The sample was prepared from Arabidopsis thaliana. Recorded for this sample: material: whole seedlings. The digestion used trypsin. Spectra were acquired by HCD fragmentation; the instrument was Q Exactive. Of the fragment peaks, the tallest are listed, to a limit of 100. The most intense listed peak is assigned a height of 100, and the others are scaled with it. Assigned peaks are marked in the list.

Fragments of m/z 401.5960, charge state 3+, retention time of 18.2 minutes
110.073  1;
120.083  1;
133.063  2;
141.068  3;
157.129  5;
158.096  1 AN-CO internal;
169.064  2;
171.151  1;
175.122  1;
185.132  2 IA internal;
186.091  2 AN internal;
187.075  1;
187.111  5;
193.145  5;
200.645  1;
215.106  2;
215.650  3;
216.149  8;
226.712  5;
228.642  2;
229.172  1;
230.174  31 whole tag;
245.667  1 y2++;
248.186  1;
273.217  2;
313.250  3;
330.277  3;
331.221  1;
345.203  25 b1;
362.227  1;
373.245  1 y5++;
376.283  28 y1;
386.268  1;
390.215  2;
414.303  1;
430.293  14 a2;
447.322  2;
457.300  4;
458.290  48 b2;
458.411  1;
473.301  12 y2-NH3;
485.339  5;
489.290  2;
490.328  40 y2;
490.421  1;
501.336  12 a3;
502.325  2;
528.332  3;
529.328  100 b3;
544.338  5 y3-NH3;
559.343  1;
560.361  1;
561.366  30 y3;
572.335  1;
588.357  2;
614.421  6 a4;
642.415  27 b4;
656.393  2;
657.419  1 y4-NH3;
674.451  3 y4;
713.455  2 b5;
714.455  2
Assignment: [+229.1629]-DIALANK[+229.1629]
Assignment confidence: secure, 99%
Mods: a TMT 6/10/11-plex tag on the N-terminus and a TMT 6/10/11-plex tag on K7; Molecular formula: C48[13C]8H97N11[15N]2O15; Theoretical neutral mass: 1201.7436 Da; Precursor mass error: +18.7 ppm; Backbone bonds with an ion: 6 of 6; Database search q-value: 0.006; Stretches of unproven order: none